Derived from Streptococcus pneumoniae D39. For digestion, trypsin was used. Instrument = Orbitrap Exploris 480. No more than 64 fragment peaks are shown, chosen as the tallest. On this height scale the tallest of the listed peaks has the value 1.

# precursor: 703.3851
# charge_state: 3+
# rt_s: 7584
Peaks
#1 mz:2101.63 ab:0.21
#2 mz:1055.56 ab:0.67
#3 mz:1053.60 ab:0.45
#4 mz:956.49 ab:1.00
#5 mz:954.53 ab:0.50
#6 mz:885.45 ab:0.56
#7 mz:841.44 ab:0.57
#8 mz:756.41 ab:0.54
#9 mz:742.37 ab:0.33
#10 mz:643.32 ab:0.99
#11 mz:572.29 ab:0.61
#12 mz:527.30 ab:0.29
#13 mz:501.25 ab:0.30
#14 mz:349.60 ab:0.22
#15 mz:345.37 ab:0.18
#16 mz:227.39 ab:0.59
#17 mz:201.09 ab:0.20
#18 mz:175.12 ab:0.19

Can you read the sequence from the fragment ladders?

Precursor at m/z 703.3851 and 3+, hence neutral mass 2107.133 Da.

The y series goes from the C-terminus, and its starting value is water plus a proton (19.018):
y1 175.12: +156.10 = R
y3 501.25: +326.13 = perhaps Y + Y
y4 572.29: +71.04 = A
y5 643.32: +71.03 = A
y6 756.41: +113.09 = L/I
y7 885.45: +129.04 = E
y8 956.49: +71.04 = A
y9 1055.56: +99.07 = V
Gap from the last y ion to MH+: 1052.58 = an open gap

b-ion ladder, read starting at the N-terminus, from a single proton (1.007):
b 742.37: +741.36 = an open gap
b 841.44: +99.07 = V
b 954.53: +113.09 = L/I
b 1053.60: +99.07 = V

These steps get as far as (741.36 Da)VLVVAELAA(326.13 Da)R, leaving the gaps open. I and L are not distinguished.

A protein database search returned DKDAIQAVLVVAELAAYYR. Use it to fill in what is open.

741.36 Da is DKDAIQA, whose residues add up to 741.366.
326.13 Da is YY, whose residues add up to 326.127.
Its calculated mass is 2107.131 Da, and the precursor gives 2107.133.

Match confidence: confident, 99%
Peak identities: 175.12 (y1); 501.25 (y3); 572.29 (y4); 643.32 (y5); 756.41 (y6); 885.45 (y7); 956.49 (y8); 1055.56 (y9); 742.37 (b7); 841.44 (b8); 954.53 (b9); 1053.60 (b10); 527.30 (b10++); 201.09 (internal AE)